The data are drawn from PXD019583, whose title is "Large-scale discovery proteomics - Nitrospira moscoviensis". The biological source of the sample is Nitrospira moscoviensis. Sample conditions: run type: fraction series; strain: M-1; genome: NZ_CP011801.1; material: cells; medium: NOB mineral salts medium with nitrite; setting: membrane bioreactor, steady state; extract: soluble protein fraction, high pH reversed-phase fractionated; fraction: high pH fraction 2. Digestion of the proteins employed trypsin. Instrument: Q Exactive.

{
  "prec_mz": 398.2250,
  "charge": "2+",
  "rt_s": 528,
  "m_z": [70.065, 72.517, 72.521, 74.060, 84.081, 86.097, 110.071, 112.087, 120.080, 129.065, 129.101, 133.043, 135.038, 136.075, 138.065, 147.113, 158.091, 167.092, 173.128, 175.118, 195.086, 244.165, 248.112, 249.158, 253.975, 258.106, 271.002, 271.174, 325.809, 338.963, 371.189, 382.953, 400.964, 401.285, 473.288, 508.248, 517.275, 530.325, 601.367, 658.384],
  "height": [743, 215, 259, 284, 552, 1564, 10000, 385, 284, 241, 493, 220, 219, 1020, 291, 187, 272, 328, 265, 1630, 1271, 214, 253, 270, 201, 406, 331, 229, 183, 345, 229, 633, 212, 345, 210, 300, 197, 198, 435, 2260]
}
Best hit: HGAELIR
Est. probability: 0.99
Modified residues: none | Calculated mass: 794.4399 Da | Precursor error: -5.6 ppm | Explained intensity: 72% | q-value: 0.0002 | Species: Nitrospira moscoviensis | Neutral mass: 794.435 Da
Interpreted peaks: [(86.097, "Imm-L/I"), (110.071, "Imm-H"), (112.087, "Imm-R-NH3"), (129.065, "internal-GA"), (158.091, "y1-NH3"), (167.092, "a2"), (175.118, "y1"), (195.086, "b2"), (248.112, "b3-H2O"), (258.106, "internal-GAE"), (271.174, "y2-NH3"), (371.189, "internal-GAEL"), (401.285, "y3"), (508.248, "b5"), (530.325, "y4"), (601.367, "y5"), (658.384, "y6")]